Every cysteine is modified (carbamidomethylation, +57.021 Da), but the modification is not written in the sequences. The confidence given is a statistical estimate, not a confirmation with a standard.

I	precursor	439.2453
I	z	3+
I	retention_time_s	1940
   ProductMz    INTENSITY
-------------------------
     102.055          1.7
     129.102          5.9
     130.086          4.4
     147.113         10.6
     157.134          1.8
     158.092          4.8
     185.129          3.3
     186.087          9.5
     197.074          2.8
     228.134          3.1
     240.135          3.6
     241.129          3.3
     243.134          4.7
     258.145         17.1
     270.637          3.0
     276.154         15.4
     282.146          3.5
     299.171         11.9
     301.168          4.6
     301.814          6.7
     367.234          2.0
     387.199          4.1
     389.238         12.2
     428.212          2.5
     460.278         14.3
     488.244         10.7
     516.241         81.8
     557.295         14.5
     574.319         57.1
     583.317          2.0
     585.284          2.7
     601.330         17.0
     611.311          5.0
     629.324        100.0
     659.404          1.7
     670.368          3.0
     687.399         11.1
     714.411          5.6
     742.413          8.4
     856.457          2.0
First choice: TREELINALEK
Reliability: firm, 99%
Calculated monoisotopic mass: 1314.7143 Da
Error: -0.2 ppm
Share of listed intensity explained: 93%
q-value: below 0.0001
Species: Sordaria macrospora
Peak assignments: y1 (147.113), y2 (276.154), y3 (389.238), y4 (460.278), y5 (574.319), y6 (687.399), b3 (387.199), b4 (516.241), b5 (629.324), b6 (742.413), b7 (856.457), y1-H2O (129.102), y1-NH3 (130.086), y2-H2O (258.145), y5-NH3 (557.295), y6-NH3 (670.368), b2-NH3 (241.129), b5-H2O (611.311), a4 (488.244), a5 (601.330), a6 (714.411), int. AL-CO (157.134), int. NA-CO (158.092), int. AL (185.129), int. NA (186.087), int. IN (228.134), int. EL (243.134), int. INA (299.171), int. NALE (428.212), E immonium (102.055)

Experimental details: The sample was prepared from Sordaria macrospora. Sample conditions: strain: R19027 (wild type); genotype: wild type; genome: PRJNA391581; material: mycelium; time: 7 days; medium: BMM liquid medium; method: trypsin digestion, pH 8. Protease for the digest: trypsin.